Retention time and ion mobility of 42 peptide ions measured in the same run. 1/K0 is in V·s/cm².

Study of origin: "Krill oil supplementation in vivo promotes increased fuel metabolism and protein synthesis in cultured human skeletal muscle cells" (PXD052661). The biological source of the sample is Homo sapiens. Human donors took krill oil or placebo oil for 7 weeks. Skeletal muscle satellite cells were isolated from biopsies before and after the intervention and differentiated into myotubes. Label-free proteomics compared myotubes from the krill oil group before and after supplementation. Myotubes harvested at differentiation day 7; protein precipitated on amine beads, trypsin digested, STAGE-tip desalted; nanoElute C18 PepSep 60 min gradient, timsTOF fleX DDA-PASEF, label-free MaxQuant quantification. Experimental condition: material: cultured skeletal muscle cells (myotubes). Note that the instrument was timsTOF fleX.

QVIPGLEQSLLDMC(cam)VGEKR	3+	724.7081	42.1	0.904
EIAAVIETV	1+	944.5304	36.6	1.262
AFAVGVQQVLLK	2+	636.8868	36.1	0.874
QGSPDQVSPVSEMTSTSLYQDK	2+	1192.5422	30.8	1.139
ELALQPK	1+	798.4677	14.5	1.183
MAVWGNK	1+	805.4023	15.1	1.176
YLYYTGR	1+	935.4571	16.1	1.263
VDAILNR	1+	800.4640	14.3	1.188
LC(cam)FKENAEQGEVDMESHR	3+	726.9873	17.4	0.877
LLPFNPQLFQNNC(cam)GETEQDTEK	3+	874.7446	42.0	0.882
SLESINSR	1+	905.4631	10.4	1.254
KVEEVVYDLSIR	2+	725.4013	27.4	0.914
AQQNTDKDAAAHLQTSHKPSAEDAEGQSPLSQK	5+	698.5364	13.1	0.876
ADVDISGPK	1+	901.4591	12.7	1.250
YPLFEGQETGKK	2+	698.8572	16.0	0.899
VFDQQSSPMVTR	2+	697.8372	18.3	0.887
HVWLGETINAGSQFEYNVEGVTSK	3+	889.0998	37.7	0.877
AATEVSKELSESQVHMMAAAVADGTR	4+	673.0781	30.6	0.861
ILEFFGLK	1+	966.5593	42.8	1.271
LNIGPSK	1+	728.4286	11.9	1.107
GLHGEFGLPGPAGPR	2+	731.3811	23.8	0.898
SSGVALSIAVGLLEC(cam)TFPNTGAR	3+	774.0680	59.1	0.884
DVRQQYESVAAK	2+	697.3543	12.9	0.894
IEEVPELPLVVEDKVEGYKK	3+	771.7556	36.0	0.858
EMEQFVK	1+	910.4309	15.4	1.257
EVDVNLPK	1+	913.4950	19.5	1.260
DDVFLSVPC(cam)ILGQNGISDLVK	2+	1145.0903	59.3	1.151
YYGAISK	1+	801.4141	11.2	1.186
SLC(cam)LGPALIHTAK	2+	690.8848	27.3	0.944
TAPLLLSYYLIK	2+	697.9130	50.1	0.900
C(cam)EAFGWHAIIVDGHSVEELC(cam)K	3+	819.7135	34.8	0.938
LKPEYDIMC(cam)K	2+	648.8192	18.4	0.864
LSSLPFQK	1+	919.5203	22.5	1.260
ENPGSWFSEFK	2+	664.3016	36.2	0.857
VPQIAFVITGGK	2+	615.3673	36.9	0.856
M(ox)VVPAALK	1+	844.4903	16.2	1.209
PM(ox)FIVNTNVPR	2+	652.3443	25.9	0.889
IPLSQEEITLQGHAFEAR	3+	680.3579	30.5	0.868
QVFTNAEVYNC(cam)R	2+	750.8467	19.8	0.932
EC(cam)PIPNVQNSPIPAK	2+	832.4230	26.2	0.948
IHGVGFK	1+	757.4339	9.6	1.145
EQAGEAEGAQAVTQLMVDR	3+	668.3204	32.5	0.868